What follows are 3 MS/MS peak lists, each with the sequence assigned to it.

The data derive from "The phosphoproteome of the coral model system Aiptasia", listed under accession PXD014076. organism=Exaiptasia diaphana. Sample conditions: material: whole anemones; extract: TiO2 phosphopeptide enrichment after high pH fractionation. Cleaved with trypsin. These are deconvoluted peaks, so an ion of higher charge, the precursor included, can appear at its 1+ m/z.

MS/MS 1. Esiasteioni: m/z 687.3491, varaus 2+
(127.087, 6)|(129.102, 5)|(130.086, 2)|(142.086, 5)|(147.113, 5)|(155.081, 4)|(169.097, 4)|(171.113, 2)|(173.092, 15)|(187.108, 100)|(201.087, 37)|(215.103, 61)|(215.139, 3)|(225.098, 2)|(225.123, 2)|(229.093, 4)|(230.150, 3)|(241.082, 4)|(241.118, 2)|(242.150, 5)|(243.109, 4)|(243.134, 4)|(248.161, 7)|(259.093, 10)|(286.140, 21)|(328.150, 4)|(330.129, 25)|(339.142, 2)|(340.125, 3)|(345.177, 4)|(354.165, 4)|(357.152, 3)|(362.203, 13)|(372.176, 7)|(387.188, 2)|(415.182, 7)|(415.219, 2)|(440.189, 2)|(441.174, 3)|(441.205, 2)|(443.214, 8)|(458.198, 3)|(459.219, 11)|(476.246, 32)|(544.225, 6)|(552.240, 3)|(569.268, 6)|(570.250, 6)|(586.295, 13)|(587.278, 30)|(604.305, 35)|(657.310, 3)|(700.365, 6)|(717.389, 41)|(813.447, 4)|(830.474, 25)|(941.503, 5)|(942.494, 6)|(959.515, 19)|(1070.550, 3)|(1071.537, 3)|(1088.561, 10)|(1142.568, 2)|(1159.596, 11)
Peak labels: y1-H2O = 129.102 | y1-NH3 = 130.086 | y1 = 147.113 | int(VA) = 171.113 | int(AE-CO) = 173.092 | a2 = 187.108 | int(AE) = 201.087 | b2 = 215.103 | int(EL-CO) = 215.139 | int(EL-H2O) = 225.123 | int(NN) = 229.093 | y2-H2O = 230.150 | int(EE-H2O) = 241.082 | int(IQ) = 242.150 | int(QN) = 243.109 | int(EL) = 243.134 | y2 = 248.161 | int(EE) = 259.093 | b3 = 286.140 | int(AEE) = 330.129 | y3-NH3 = 345.177 | int(EEL-H2O) = 354.165 | int(QNN) = 357.152 | y3 = 362.203 | int(EEL) = 372.176 | a4 = 387.188 | b4 = 415.182 | int(AEEL) = 443.214 | int(QNNT) = 458.198 | y4-NH3 = 459.219 | y4 = 476.246 | b5 = 544.225 | y5-H2O = 586.295 | y5-NH3 = 587.278 | y5 = 604.305 | b6 = 657.310 | y6-NH3 = 700.365 | y6 = 717.389 | y7-NH3 = 813.447 | y7 = 830.474 | y8-H2O = 941.503 | y8-NH3 = 942.494 | y8 = 959.515 | y9-H2O = 1070.550 | y9-NH3 = 1071.537 | y9 = 1088.561 | y10-NH3 = 1142.568 | y10 = 1159.596
Sequence: DVAEELIQNNTK - 99%
PTMs: none; Theoretical neutral mass: 1372.6834 Da; From protein: FERM domain-containing protein (A0A913X903); Position in protein: 88-99; Taxon: Exaiptasia diaphana; Neutral mass: 1372.684 Da

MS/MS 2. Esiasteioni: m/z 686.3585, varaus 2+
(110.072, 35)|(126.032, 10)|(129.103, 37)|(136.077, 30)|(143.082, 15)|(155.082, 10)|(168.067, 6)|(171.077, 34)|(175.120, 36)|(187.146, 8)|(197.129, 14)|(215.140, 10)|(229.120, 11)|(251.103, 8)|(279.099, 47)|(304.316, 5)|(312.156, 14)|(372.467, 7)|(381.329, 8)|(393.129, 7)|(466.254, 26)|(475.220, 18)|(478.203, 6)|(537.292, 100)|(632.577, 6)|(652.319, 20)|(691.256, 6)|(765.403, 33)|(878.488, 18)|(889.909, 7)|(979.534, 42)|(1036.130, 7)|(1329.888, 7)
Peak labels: H immonium = 110.072 | Y immonium = 136.077 | int(PG) = 155.082 | y1 = 175.120 | int(IT-CO) = 187.146 | int(IT-H2O) = 197.129 | int(IT) = 215.140 | int(DI) = 229.120 | a2 = 251.103 | b2 = 279.099 | y4 = 466.254 | b4-H2O = 475.220 | y5 = 537.292 | y6 = 652.319 | y7 = 765.403 | y8 = 878.488 | y9 = 979.534
Sequence: YDITIIDAPGHR selected as M+1 - 99%
PTMs: none; Theoretical neutral mass: 1369.6990 Da; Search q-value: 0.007; From protein: Elongation factor 1-alpha (A0A913XGE3); Position in protein: 88-99; Taxon: Exaiptasia diaphana; Neutral mass: 1370.702 Da (M+1 peak)

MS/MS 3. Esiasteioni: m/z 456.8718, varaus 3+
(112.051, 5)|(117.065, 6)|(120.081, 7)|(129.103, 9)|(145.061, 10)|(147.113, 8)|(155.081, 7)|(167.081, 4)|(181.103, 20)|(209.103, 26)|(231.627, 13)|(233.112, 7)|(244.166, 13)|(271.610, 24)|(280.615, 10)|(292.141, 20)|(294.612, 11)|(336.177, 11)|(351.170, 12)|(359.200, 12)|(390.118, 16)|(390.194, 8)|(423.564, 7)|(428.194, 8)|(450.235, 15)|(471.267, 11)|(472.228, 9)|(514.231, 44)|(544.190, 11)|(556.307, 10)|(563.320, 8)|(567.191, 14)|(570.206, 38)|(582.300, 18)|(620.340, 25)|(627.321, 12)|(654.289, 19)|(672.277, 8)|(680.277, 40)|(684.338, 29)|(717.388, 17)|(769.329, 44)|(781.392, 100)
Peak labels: y1-H2O = 129.103 | y1 = 147.113 | int(PG) = 155.081 | b2 = 209.103 | b3-H3PO4 = 292.141 | b5²⁺ = 294.612 | y3 = 351.170 | b3 = 390.118 | b8²⁺ = 428.194 | y4-CH4SO = 450.235 | y4 = 514.231 | y5-CH4SO = 563.320 | b5-H2O = 570.206 | y6-CH4SO = 620.340 | y5 = 627.321 | y6 = 684.338 | y7-CH4SO = 717.388 | y7 = 781.392
Sequence: AHT(ph)PTPGIYM(ox)GK - 98%
PTMs: phosphorylation on T3 and oxidation on M10; Theoretical neutral mass: 1367.5945 Da; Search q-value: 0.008; From protein: RRM domain-containing protein (A0A913WWF5); Position in protein: 202-213; Taxon: Exaiptasia diaphana; Neutral mass: 1367.594 Da